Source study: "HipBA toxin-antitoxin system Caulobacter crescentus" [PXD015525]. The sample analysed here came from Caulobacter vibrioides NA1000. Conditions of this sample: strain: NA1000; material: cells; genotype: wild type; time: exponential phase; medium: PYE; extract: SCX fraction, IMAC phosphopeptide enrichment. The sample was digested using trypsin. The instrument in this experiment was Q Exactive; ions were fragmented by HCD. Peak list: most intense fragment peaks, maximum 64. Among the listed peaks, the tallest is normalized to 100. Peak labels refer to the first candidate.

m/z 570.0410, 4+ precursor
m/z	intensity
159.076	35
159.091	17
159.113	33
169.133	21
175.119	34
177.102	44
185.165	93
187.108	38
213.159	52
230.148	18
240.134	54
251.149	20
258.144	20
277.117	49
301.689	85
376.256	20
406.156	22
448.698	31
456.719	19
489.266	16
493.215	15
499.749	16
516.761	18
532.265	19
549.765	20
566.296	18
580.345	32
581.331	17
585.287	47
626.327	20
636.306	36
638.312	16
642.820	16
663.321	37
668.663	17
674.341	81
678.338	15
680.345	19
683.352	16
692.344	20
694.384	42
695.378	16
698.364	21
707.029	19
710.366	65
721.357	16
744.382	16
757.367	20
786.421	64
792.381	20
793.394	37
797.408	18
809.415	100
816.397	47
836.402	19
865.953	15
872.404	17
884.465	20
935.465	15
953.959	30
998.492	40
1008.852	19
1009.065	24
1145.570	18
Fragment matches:
159.076	b2
159.091	imm(W)
230.148	a3
240.134	b3-H2O
258.144	b3
376.256	y3
580.345	y5
585.287	b10++
636.306	y15+++
678.338	b11++
694.384	y6
707.029	y17+++
792.381	b13++
809.415	y7
816.397	y13++
953.959	y15++
Call: ASVLFQHRDDWIDNGFTKK (confidence 0.99)
Chemical formula: C103H153N29O30
Monoisotopic mass: 2276.1338 Da
Precursor mass error: +0.5 ppm
Cleavages seen: 10 of 18
Stretches of unproven order: A1-S2, F5-Q6, H7-D10, G15-F16, T17-K19